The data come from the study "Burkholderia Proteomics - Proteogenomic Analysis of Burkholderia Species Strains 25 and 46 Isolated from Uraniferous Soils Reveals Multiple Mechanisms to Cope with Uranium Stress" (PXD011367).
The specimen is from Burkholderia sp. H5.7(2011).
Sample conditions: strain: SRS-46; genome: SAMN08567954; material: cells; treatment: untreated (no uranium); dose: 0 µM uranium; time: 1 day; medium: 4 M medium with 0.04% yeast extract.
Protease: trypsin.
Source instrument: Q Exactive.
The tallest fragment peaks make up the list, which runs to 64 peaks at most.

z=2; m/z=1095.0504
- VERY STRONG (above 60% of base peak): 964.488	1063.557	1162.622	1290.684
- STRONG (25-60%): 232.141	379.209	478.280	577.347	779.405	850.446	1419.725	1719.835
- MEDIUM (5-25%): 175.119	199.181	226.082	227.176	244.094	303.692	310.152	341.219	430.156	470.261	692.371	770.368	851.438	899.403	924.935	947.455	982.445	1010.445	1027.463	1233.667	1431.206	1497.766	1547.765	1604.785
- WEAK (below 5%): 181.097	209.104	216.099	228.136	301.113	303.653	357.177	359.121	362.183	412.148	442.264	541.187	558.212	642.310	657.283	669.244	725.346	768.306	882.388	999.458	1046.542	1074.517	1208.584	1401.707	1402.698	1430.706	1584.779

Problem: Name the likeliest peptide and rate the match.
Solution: LLNEN(deam)GQEGAVVNASDVVFGR [99%]

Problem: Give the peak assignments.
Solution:
| m/z | ion |
|---|---|
| 1063.557 | y(10) |
| 964.488 | y(9) |
| 1290.684 | y(13) |
| 1162.622 | y(11) |
| 379.209 | y(3) |
| 1419.725 | y(14) |
| 478.280 | y(4) |
| 232.141 | y(2) |
| 779.405 | y(7) |
| 850.446 | y(8) |
| 1719.835 | y(17) |
| 577.347 | y(5) |
| 341.219 | b(3) |
| 244.094 | int NE |
| 227.176 | b(2) |
| 1233.667 | y(12) |
| 199.181 | a(2) |
| 1604.785 | y(16) |
| 692.371 | y(6) |
| 1547.765 | y(15) |
| 175.119 | y(1) |
| 1010.445 | b(10)-17 |
| 430.156 | int EN(deam)GQ |
| 947.455 | y(9)-17 |
| 899.403 | b(8) |
| 226.082 | int NE-18 |
| 470.261 | b(4) |
| 924.935 | y(18)^2 |
| 1027.463 | b(10) |
| 770.368 | b(7) |
| 359.121 | int NEN(deam) |
| 1402.698 | y(14)-17 |
| 882.388 | b(8)-17 |
| 216.099 | int NE-28 |
| 442.264 | a(4) |
| 301.113 | int N(deam)GQ |
| 642.310 | b(6) |
| 357.177 | int LNE |
| 1401.707 | y(14)-18 |
| 1208.584 | b(12)-17 |
| 228.136 | int LN |
| 362.183 | y(3)-17 |

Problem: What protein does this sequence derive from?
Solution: Large ribosomal subunit protein uL4 (rplD, A0A095FSX4, Burkholderia cepacia), residues 5 to 25.

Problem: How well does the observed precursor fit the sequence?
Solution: Against the calculated m/z of 1095.0453, the error is +4.7 ppm.